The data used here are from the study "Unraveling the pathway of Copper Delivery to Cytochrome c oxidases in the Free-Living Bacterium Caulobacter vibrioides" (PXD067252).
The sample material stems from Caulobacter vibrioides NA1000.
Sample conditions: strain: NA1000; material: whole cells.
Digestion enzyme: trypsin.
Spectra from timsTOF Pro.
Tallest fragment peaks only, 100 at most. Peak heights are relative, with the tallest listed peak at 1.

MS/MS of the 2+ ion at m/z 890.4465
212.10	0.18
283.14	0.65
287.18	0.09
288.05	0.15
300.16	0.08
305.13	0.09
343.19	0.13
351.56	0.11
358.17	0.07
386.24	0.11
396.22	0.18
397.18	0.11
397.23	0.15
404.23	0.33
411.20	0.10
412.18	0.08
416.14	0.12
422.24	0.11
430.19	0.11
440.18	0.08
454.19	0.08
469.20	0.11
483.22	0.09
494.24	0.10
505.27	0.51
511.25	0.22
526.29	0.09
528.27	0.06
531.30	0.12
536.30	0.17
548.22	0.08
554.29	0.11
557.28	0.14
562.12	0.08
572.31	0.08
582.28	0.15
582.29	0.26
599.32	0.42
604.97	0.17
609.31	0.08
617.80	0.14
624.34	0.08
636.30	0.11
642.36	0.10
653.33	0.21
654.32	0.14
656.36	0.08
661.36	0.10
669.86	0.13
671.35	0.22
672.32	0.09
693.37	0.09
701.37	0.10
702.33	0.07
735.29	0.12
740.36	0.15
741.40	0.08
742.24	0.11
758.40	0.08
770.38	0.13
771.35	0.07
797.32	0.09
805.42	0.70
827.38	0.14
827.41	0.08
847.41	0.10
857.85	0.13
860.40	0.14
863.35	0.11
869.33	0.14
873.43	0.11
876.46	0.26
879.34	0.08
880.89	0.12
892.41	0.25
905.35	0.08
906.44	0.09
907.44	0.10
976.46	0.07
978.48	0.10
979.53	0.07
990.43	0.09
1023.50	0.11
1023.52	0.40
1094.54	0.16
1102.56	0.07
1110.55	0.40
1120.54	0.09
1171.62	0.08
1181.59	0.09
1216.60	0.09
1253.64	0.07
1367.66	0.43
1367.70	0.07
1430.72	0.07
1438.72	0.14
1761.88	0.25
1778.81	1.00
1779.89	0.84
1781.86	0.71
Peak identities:
343.19	b4
396.22	b5-18
404.23	y4
505.27	y5
511.25	b6-17
528.27	b6
582.29	b7-17
599.32	b7
653.33	b8-17
661.36	y7
740.36	b9-17
805.42	y9
876.46	y10
1023.52	y11
1110.55	y12
1181.59	y13
Candidate sequences:
  GALTANAASFAGSGVTASAR (0.90)
Formula: C74H122N24O27 | Calculated monoisotopic mass: 1778.8911 Da | Mass error: -7.1 ppm | Protein: Autotransporter protein (CCNA_00290, A0A0H3C5K7) | Position in protein: 414-433 | Residues whose order the peaks leave open: G1-T4, A5-N6, G12-S13, G14-V15, A17-R20